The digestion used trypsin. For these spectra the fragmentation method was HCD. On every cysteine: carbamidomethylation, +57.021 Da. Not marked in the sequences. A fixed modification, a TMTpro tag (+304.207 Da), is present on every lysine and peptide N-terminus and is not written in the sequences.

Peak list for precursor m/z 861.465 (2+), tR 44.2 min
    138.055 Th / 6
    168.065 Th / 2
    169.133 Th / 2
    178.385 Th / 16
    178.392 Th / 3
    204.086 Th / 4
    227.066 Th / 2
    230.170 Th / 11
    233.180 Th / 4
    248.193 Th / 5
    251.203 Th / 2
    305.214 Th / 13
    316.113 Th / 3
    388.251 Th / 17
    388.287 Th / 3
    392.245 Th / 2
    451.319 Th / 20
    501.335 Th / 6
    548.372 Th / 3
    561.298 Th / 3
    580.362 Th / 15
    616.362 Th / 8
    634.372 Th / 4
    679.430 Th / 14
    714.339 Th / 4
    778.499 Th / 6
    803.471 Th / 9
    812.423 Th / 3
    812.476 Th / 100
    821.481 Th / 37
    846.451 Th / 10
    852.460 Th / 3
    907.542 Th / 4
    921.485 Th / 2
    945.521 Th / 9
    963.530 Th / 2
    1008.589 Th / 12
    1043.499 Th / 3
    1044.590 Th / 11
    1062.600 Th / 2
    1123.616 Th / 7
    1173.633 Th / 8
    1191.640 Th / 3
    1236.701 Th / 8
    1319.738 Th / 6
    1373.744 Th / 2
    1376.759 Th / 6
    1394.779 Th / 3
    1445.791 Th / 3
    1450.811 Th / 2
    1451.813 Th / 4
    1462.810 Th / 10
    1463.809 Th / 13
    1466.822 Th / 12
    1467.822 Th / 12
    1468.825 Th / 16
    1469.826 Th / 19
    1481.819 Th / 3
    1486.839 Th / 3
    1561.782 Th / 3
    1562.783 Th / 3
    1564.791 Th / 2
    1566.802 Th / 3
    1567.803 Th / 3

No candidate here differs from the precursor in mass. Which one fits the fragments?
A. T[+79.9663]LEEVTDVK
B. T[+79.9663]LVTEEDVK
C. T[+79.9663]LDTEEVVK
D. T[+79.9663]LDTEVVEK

D fits best. Per candidate, the matched b and y ions number 3 for A, 3 for B, 7 for C and 10 for D.

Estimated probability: 99%
What each peak is: 305.214 cleaved tag, 451.319 y1, 501.335 b2-H3PO4, 580.362 y2, 616.362 b3-H3PO4, 679.430 y3, 714.339 b3, 778.499 y4, 812.476 p-H3PO4 2+, 846.451 b5-H3PO4, 852.460 p-H2O 2+, 907.542 y5, 945.521 b6-H3PO4, 1008.589 y6, 1043.499 b6, 1044.590 b7-H3PO4, 1123.616 y7, 1173.633 b8-H3PO4, 1236.701 y8